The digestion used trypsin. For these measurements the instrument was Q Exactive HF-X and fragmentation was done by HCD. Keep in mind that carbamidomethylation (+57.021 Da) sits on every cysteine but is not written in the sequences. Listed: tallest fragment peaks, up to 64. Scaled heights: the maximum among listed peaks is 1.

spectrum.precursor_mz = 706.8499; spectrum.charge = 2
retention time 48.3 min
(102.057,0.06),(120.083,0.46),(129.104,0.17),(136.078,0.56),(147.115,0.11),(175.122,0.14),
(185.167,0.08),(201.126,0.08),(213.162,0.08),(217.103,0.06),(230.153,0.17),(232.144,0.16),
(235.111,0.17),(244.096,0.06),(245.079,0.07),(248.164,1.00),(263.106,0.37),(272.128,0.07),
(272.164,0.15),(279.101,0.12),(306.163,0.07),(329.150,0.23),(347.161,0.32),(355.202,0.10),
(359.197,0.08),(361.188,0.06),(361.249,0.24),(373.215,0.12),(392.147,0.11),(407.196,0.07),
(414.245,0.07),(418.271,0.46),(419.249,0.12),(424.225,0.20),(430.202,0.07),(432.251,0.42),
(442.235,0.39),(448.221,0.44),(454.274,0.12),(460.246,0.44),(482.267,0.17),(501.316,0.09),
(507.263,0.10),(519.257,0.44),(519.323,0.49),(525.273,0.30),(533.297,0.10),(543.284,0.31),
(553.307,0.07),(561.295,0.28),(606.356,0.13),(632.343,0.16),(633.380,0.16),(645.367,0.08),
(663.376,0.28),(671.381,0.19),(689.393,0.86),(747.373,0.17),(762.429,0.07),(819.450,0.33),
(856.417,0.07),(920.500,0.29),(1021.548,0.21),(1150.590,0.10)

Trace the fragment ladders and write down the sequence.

Precursor m/z 706.8499, charge 2+, neutral mass 1411.685 Da.

y series from the C-terminal end, starting value H2O + H+ (19.018):
y1 175.122: +156.104 = R
y2 306.163: +131.041 = M
y3 419.249: +113.086 = L/I
y5 633.380: +214.131 = a gap consistent with L/I + T
y6 762.429: +129.049 = E
y7 819.450: +57.021 = G
y8 920.500: +101.050 = T
y9 1021.548: +101.048 = T
y10 1150.590: +129.042 = E
From the last y ion to the whole peptide (MH+): 262.10 = a gap consistent with D + F

b-ion series, N-terminus onward, starting at 1.007 (a proton):
b2 263.106: +262.099 = a gap consistent with D + F, or M + M
b3 392.147: +129.041 = E

Result: [262.099]ETTGE[214.131]LMR, incomplete where a mass is shown. Any L could be I.

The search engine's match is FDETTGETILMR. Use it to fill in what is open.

The gap of 262.099 is FD, calculated 262.095.
The gap of 214.131 is TI, calculated 214.132.
The peptide's calculated mass is 1411.665 Da.

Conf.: 99%
Annotation:
102.057  imm. E
120.083  imm. F
175.122  y1
235.111  a2
263.106  b2
306.163  y2
392.147  b3
419.249  y3
633.380  y5
762.429  y6
819.450  y7
920.500  y8
1021.548  y9
1150.590  y10